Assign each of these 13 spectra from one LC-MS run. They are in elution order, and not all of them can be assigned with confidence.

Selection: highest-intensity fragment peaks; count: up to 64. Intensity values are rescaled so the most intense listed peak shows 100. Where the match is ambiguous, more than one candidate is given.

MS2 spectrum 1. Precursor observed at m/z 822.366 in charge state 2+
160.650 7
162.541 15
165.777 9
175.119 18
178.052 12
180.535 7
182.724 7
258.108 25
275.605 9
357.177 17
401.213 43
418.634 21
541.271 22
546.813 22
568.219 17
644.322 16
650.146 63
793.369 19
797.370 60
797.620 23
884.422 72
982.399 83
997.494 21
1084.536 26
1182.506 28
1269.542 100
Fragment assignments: y1 = 175.119; y3 = 401.213; y4 = 568.219; y8 = 982.399; y10 = 1182.506; y11 = 1269.542; y5-H3PO4 = 541.271; y8-H3PO4 = 884.422; y9-H3PO4 = 997.494; y10-H3PO4 = 1084.536; b3-H2O = 258.108; b4-H2O = 357.177; b7-H2O = 644.322
Matches:
1. TSSVSSISQQAS[Phospho]PER - near certain
Calculated mass: 1642.7200 Da | Share of listed intensity explained: 64% | Cleavages seen: 6 of 14 | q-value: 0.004 | Order not shown by the fragments: T1-V4, S6-I7, S8-A11, P13-E14

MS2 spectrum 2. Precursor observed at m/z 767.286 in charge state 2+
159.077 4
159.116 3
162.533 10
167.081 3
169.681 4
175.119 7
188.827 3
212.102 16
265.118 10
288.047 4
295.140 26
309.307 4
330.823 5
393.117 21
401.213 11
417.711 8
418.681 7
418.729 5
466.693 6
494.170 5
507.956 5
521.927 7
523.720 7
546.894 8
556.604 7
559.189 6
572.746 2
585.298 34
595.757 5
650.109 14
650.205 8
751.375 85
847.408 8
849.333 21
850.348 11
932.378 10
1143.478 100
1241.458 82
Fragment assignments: y1 = 175.119; y3 = 401.213; y5 = 585.298; y10 = 1241.458; y7-H3PO4 = 751.375; y8-H3PO4 = 932.378; y8-H3PO4 2+ = 466.693; y9-H3PO4 2+ = 523.720; y10-H3PO4 = 1143.478; a2 = 265.118; internal PN = 212.102; internal PNT[Phospho] = 393.117
Matches:
1. EYPNT[Phospho]PS[Phospho]PSPER - near certain
Calculated mass: 1532.5586 Da | Share of listed intensity explained: 67% | Cleavages seen: 4 of 11 | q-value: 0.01 | Order not shown by the fragments: E1-Y2, P3-S7, P8-S9, P10-E11

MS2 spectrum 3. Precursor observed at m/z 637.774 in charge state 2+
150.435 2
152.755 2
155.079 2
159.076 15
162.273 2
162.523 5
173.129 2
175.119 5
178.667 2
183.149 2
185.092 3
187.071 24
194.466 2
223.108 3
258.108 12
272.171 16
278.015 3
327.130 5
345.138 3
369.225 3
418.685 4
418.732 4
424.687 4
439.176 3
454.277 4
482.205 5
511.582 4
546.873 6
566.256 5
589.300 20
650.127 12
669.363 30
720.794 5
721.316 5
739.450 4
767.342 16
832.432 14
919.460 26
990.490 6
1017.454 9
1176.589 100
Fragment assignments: y1 = 175.119; y2 = 272.171; y3 = 439.176; y6 = 767.342; y8 = 1017.454; b2 = 187.071; b3 = 258.108; b4 = 345.138; y4-H3PO4 = 454.277; y6-H3PO4 = 669.363; y7-H3PO4 = 832.432; y8-H3PO4 = 919.460; y9-H3PO4 = 990.490; b4-H2O = 327.130; a2 = 159.076
Matches:
1. DAASYSQLS[Phospho]PR - near certain
Calculated mass: 1273.5340 Da | Share of listed intensity explained: 47% | Cleavages seen: 7 of 10 | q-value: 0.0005 | Protein: Protein phosphatase 1 regulatory subunit 29-like (LOC113045261, A0A6P6JN92) | Protein positions: 815-825 | Order not shown by the fragments: D1-A2, S6-L8

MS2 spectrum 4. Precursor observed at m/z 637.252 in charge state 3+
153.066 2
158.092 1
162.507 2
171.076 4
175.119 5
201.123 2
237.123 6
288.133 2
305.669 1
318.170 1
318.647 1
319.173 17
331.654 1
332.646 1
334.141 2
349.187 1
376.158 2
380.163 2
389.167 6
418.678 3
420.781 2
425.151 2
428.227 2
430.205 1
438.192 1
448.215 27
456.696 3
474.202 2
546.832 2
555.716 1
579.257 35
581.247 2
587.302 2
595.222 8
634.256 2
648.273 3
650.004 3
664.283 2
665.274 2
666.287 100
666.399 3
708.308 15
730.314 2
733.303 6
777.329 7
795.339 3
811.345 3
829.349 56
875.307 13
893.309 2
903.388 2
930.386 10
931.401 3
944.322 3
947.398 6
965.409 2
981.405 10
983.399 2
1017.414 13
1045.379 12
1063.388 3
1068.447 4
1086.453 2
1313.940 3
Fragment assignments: y1 = 175.119; y3 = 319.173; y4 = 448.215; y5 = 579.257; y6 = 666.287; y7 = 829.349; y8 = 930.386; y9 = 1017.414; b3 = 425.151; b7 = 893.309; y1-NH3 = 158.092; y4-H2O = 430.205; y6-H2O = 648.273; y7-H2O = 811.345; y8-H2O 2+ = 456.696; y10-H2O = 1086.453; b4-H3PO4 = 428.227; b5-H3PO4 = 595.222; b6-H3PO4 = 708.308; b7-H3PO4 = 795.339; b7-H2O = 875.307; b9-H2O = 1063.388; internal LS = 201.123
Matches:
1. S[Phospho]RTTS[Phospho]LSSTYSMEGSR - toss-up
2. SRT[Phospho]TS[Phospho]LSSTYSMEGSR - long shot
3. SRTT[Phospho]S[Phospho]LSSTYSMEGSR - long shot
4. S[Phospho]RTT[Phospho]SLSSTYSMEGSR - long shot
Too few site-determining ions to place the modification firmly.

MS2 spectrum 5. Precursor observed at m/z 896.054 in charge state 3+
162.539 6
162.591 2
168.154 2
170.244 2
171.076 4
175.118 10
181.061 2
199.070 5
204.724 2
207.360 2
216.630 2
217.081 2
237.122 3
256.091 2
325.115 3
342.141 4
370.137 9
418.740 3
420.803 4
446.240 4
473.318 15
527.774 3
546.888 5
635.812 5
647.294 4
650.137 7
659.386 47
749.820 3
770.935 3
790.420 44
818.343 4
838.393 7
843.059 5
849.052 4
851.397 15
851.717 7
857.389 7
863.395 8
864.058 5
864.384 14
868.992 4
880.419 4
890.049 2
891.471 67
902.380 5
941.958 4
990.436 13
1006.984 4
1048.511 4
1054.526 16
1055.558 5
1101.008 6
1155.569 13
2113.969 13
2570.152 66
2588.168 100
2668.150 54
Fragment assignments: y1 = 175.118; y4 = 473.318; y6 = 659.386; y7 = 790.420; y8 = 891.471; y8 2+ = 446.240; y9 = 1054.526; y9 2+ = 527.774; y10 = 1155.569; y11 2+ = 635.812; y17 2+ = 990.436; b2 = 217.081; y18-H3PO4 2+ = 1006.984; y19-H3PO4 = 2113.969; y20-H3PO4 2+ = 1101.008; b2-H2O = 199.070; b3-H2O = 256.091; b4-H2O = 370.137; b9-H2O = 902.380; precursor-H3PO4 3+ = 863.395; precursor-H2O 3+ = 890.049
Matches:
1. ESGNSTMGRTS[Phospho]LDDTYTMGEGLKR - likely
2. ESGNSTMGRT[Phospho]SLDDTYTMGEGLKR - long shot
Too few site-determining ions to place the modification firmly.
Protein: IQ motif and Sec7 domain ArfGEF 1a isoform X1 (iqsec1a, A0A6P6MMP6) | Protein positions: 931-954

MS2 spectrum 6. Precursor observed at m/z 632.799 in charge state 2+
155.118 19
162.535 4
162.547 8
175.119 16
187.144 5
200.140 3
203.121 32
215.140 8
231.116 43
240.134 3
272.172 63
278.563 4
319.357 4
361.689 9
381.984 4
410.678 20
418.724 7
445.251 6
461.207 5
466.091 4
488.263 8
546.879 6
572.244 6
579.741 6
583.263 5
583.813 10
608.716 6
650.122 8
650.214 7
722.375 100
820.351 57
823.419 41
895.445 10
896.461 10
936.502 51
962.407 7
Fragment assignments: y1 = 175.119; y2 = 272.172; y6 = 820.351; y6 2+ = 410.678; y7 2+ = 461.207; y9 2+ = 583.263; b2 = 231.116; b4 = 445.251; y4-H3PO4 = 488.263; y6-H3PO4 = 722.375; y6-H3PO4 2+ = 361.689; y7-H3PO4 = 823.419; y8-H3PO4 = 936.502; b8-H3PO4 = 895.445; a2 = 203.121; precursor-H3PO4 2+ = 583.813; internal IT-CO = 187.144; internal IT = 215.140
Matches:
1. VMITPHFS[Phospho]PR - near certain
Calculated mass: 1263.5835 Da | Share of listed intensity explained: 81% | Cleavages seen: 6 of 9 | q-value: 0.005 | Order not shown by the fragments: P5-S8

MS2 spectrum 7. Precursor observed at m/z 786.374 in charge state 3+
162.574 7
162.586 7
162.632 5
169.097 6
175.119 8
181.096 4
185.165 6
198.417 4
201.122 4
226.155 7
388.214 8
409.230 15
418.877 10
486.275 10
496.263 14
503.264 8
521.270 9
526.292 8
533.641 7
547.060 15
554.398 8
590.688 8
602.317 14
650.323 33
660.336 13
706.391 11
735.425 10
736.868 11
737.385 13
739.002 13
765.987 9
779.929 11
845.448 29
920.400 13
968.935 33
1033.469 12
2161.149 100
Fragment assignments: y1 = 175.119; y3 = 409.230; y4 = 496.263; y6 = 706.391; b5 = 521.270; b8 = 845.448; y7-H3PO4 2+ = 388.214; y9-H3PO4 2+ = 486.275; b5-H2O = 503.264; a2 = 181.096
Matches:
1. [Gln->pyro-Glu]-QPPKSPQVLYS[Phospho]PVS[Phospho]PLSPHR - likely
2. [Gln->pyro-Glu]-QPPKSPQVLY[Phospho]SPVS[Phospho]PLSPHR - long shot
Too few site-determining ions to place the modification firmly.

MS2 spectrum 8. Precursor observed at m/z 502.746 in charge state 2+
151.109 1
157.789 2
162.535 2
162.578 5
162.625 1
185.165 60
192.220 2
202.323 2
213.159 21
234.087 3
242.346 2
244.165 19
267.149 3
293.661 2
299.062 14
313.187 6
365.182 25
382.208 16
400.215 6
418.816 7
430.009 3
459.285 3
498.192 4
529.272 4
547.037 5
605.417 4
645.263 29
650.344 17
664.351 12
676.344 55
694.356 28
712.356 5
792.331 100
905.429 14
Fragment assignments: y2 = 244.165; y4 = 498.192; y5 = 645.263; y6 = 792.331; b2 = 213.159; y3-H3PO4 = 313.187; y4-H3PO4 = 400.215; y6-H3PO4 = 694.356; a2 = 185.165
Matches:
1. VLFFSS[Phospho]PK - very likely
Calculated mass: 1003.4780 Da | Share of listed intensity explained: 57% | Cleavages seen: 4 of 7 | Protein: 26S proteasome non-ATPase regulatory subunit 8 (LOC113061778, A0A6P6LT91) | Protein positions: 297-304 | Order not shown by the fragments: V1-L2, S5-S6, P7-K8

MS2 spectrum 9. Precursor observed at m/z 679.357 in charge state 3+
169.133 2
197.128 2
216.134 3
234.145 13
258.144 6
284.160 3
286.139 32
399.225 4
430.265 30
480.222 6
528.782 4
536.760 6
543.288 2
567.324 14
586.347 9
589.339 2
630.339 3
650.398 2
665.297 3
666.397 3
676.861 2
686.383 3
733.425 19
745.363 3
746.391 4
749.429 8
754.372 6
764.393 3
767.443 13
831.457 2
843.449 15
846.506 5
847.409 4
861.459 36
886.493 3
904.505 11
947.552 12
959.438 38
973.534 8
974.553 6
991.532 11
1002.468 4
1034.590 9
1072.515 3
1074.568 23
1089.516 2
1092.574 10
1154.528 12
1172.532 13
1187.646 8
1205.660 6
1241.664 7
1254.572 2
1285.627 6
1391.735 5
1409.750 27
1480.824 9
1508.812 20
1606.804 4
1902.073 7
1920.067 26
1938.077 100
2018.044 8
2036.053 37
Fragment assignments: y2 = 234.145; y4 = 430.265; y6 = 586.347; y7 = 733.425; y8 = 846.506; y9 = 947.552; y10 = 1034.590; y13 2+ = 686.383; b5 = 665.297; b8 = 1002.468; b9 = 1089.516; b13 2+ = 754.372; b14 = 1606.804; y2-H2O = 216.134; b5-H3PO4 = 567.324; b6-H3PO4 = 666.397; b7-H3PO4 = 767.443; b7-H2O = 847.409; b8-H3PO4 = 904.505; b9-H3PO4 = 991.532; b10-H3PO4 = 1092.574; b10-H2O = 1172.532; b11-H3PO4 = 1205.660; b11-H2O = 1285.627; b12-H3PO4 2+ = 676.861; b13-H3PO4 = 1409.750; b13-H2O 2+ = 745.363; b14-H3PO4 = 1508.812; precursor = 2036.053; internal PVS = 284.160
Matches:
1. RILS[Phospho]DVTHSTIFGVPVSK - near certain
Calculated mass: 2035.0503 Da | Share of listed intensity explained: 43% | Cleavages seen: 9 of 17 | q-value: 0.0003 | Order not shown by the fragments: R1-D5, V6-H8, P15-V16, S17-K18

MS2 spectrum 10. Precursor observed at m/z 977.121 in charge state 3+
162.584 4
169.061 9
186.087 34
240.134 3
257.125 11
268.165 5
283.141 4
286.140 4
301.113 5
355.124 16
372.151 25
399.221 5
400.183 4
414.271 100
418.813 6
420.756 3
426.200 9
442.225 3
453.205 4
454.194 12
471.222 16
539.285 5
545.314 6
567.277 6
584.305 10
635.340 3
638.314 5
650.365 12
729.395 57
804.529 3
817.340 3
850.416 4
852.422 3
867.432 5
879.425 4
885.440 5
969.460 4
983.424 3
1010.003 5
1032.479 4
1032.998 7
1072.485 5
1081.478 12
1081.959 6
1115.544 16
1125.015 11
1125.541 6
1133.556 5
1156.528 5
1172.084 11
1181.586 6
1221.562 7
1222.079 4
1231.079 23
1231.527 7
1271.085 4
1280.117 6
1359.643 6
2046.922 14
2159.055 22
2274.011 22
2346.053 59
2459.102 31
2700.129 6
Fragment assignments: y4 = 414.271; y5 = 545.314; y7 = 729.395; y9 = 983.424; y11 = 1231.527; y12 = 1359.643; y18 = 2046.922; y19 2+ = 1081.478; y21 = 2346.053; y22 = 2459.102; b2 = 186.087; b3 = 257.125; b4 = 372.151; b5 = 471.222; b6 = 584.305; y9-H3PO4 = 885.440; y11-H3PO4 = 1133.556; y19-H3PO4 2+ = 1032.479; y22-NH3 2+ = 1221.562; y23-NH3 2+ = 1271.085; b2-NH3 = 169.061; b4-NH3 = 355.124; b5-H2O = 453.205; b5-NH3 = 454.194; b6-NH3 = 567.277; b7-NH3 = 638.314; internal PGL = 268.165; internal ADV = 286.140; internal NAD = 301.113; internal ADVL = 399.221; internal NADV = 400.183
Matches:
1. ANADVLALDNVMNNDKFTSS[Phospho]PSMPGLK - likely
2. ANADVLALDNVMNNDKFTS[Phospho]SPSMPGLK - long shot
Too few site-determining ions to place the modification firmly.

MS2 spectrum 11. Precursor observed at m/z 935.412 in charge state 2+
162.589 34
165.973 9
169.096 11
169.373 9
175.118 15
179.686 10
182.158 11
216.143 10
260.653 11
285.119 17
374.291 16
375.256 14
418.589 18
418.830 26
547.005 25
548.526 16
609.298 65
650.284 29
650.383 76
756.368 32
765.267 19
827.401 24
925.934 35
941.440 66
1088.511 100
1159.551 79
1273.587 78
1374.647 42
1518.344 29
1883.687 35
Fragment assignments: y1 = 175.118; y5 = 609.298; y6 = 756.368; y7 = 827.401; y8 = 941.440; y9 = 1088.511; y10 = 1159.551; y11 = 1273.587; y12 = 1374.647; b3-H3PO4 = 285.119; b7-NH3 = 765.267
Matches:
1. S[Phospho]QSLTNAFNAFGETFR - likely
2. SQS[Phospho]LTNAFNAFGETFR - long shot
Too few site-determining ions to place the modification firmly.
Protein: Synapsin-1 (LOC113068125, A0A6P6MJE6) | Protein positions: 663-678

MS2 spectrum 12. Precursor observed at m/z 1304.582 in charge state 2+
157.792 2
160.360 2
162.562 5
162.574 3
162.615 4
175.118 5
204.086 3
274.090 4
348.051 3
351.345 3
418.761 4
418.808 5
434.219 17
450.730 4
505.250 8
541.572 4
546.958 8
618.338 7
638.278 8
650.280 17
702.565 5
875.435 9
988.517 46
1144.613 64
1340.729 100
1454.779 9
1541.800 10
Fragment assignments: y1 = 175.118; y3 = 434.219; y4 = 505.250; y5 = 618.338; y7 = 875.435; y8 = 988.517; y10 = 1144.613; y12 = 1340.729; y13 = 1454.779; y14 = 1541.800; b7-H3PO4 = 638.278
Matches:
1. DGVS[Phospho]PEADDTSNPVGVLQELAMQR - very likely
Calculated mass: 2607.1524 Da | Share of listed intensity explained: 79% | Cleavages seen: 10 of 23 | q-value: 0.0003 | Protein: Interferon-inducible double-stranded RNA-dependent protein kinase activator A homolog (LOC113108940, A0A6P6Q7P1) | Protein positions: 93-116 | Order not shown by the fragments: D1-T10, P13-V14, G15-V16, Q18-E19, M22-Q23

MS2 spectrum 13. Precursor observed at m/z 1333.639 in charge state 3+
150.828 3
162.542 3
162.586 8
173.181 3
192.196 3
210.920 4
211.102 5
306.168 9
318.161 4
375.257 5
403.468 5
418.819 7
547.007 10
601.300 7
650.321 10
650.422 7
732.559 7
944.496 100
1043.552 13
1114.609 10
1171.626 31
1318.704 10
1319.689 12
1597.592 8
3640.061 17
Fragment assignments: none made
Matches: unassigned

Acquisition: In terms of species, the sample is from Carassius carassius. The sample: material: brain; extract: phosphopeptides (TiO2 enrichment). Enzymatic digestion was performed using trypsin. Spectra were acquired on Q Exactive.